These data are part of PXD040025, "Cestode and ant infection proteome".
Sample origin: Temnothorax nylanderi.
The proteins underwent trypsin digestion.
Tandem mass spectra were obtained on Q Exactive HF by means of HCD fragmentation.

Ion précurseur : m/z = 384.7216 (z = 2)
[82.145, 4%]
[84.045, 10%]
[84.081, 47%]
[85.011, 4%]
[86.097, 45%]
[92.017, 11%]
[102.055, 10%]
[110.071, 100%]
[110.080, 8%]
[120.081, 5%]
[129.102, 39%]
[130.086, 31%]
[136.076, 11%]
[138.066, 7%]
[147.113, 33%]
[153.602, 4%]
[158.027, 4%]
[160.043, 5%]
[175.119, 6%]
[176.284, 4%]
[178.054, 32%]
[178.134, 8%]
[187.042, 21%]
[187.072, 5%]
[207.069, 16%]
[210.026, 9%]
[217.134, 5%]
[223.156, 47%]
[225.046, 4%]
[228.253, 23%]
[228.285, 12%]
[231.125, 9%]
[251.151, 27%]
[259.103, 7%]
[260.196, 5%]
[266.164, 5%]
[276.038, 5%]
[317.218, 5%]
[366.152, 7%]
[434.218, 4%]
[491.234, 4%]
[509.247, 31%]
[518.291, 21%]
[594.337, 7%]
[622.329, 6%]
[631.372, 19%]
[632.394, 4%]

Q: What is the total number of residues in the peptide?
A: The peptide is 7 residues long.

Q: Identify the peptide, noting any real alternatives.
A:
- HISNGLK, probability 0.99

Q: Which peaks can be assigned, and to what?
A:
- y1+, 147.113
- y2+, 260.196
- y3+, 317.218
- y5+, 518.291
- y6+, 631.372
- b2+, 251.151
- b5+, 509.247
- b6+, 622.329
- y1-H2O+, 129.102
- y1-NH3+, 130.086
- b4-H2O+, 434.218
- b5-H2O+, 491.234
- a2+, 223.156
- a6+, 594.337
- int. SNG, 259.103
- immonium K-NH3, 84.081
- immonium L/I, 86.097
- immonium H, 110.071

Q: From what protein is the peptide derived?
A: C-1-tetrahydrofolate synthase, cytoplasmic (LOC112468081, A0A6J1RD58, Temnothorax curvispinosus), residues 601 to 607; number of other genes with the same peptide: 1.

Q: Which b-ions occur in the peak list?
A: b2, b5 and b6.

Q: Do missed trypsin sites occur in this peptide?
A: No.